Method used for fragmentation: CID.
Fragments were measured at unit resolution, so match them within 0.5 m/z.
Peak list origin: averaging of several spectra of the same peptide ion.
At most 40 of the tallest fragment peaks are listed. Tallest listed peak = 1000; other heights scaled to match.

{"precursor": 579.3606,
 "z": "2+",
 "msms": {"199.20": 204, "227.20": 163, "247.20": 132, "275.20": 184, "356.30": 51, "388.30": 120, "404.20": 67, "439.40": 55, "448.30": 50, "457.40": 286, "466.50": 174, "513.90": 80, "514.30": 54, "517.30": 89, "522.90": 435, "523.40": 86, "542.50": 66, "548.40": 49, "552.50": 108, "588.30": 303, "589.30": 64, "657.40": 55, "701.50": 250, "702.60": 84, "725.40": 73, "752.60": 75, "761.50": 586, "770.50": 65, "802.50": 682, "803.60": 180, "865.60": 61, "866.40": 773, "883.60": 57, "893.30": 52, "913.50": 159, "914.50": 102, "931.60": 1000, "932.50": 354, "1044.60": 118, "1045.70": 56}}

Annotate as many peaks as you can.
y(2)	275.20
y(3)	388.30
y(4)	517.30
y(5)	588.30
y(6)	701.50
y(7)	802.50
y(8)	931.60
y(8)^2	466.50
y(9)	1044.60
y(9)^2	522.90
b(2)	227.20
b(3)	356.30
b(7)	770.50
b(8)	883.60
y(8)-H2O	913.50
y(9)-H2O^2	513.90
b(4)-H2O	439.40
b(8)-H2O	865.60
a(2)	199.20
b(4) or y(8)-H2O^2	457.40
y(5) M+1	589.30
y(6) M+1	702.60
y(7) M+1	803.60
y(8) M+1	932.50
y(9) M+1	1045.70

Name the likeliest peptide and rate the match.
ILETLAEIKK
Certainty: 99%

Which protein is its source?
Oligopeptidase A (prlC, P27298), residues 573 to 582.

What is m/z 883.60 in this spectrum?
Peak m/z 883.60 -> b(8): the first 8 residues (ILETLAEI), charge 1+.